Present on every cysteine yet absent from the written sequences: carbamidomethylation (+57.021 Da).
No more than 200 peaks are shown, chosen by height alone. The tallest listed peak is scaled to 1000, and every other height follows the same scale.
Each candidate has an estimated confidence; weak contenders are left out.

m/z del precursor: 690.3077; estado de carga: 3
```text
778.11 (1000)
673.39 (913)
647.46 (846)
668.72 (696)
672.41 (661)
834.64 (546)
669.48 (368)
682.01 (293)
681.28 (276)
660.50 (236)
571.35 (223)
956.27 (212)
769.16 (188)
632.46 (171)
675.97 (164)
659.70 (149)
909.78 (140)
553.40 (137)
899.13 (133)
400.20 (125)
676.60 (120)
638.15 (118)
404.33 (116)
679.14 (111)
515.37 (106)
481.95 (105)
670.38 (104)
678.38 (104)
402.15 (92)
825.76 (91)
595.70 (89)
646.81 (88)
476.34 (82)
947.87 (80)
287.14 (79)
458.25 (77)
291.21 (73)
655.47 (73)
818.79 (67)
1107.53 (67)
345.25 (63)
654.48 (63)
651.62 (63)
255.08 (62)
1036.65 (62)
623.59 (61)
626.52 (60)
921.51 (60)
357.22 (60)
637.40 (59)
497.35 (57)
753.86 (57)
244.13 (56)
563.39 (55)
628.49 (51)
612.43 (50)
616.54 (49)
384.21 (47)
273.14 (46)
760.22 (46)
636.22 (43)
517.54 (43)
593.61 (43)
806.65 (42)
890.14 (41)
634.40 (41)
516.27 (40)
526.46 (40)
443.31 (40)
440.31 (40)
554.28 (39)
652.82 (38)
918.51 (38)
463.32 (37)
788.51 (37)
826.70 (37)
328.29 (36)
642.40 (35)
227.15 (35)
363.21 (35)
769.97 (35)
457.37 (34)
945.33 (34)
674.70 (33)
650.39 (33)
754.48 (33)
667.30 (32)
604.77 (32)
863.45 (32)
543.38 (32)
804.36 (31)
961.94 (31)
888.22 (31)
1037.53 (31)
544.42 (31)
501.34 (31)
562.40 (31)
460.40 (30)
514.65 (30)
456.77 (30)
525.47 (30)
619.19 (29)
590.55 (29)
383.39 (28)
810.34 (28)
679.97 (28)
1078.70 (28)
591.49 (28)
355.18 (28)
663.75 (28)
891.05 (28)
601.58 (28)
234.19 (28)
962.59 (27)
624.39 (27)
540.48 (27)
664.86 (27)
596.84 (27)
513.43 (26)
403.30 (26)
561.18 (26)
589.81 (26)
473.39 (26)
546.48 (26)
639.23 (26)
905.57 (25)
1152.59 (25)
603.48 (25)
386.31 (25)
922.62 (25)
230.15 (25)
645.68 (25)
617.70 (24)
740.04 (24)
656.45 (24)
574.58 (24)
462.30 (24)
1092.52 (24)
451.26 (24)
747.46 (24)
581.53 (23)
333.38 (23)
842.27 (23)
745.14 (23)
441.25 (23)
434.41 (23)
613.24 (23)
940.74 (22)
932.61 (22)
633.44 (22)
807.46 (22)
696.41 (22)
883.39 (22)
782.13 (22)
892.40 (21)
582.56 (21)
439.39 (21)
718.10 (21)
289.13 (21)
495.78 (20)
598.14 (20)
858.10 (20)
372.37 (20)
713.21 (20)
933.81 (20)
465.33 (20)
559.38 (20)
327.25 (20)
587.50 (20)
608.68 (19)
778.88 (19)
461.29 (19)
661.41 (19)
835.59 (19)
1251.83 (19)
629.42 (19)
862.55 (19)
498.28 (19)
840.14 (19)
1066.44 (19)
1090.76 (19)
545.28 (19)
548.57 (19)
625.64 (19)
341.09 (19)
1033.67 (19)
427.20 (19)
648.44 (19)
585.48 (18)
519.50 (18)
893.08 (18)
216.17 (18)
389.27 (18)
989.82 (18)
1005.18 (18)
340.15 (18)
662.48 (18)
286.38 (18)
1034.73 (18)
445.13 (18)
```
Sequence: [+43.0058]-DGGELYQRADDNEETVSK
Certainty: 0.80
Runners-up: another sequence or form (prob. 0.20)
Peak assignments: 234.19 (y2); 273.14 (b3); 402.15 (b4); 403.30 (b4 iso1); 481.95 (b8(2+)); 515.37 (b5); 516.27 (b5 iso1); 563.39 (y5); 632.46 (y11(2+) or b11(2+)); 678.38 (b6); 778.11 (y13(2+)); 834.64 (y14(2+)); 899.13 (y15(2+)); 909.78 (b16-H2O(2+) or b16-NH3(2+)); 921.51 (y8); 922.62 (y8 iso1); 956.27 (y17(2+)); 1107.53 (y10)

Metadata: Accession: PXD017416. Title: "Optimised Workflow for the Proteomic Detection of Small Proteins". The sample analysed here came from Bacillus subtilis subsp. subtilis str. 168. The protease used was trypsin. Acquired with CID fragmentation. Expect fragment mass errors of up to 0.5 m/z.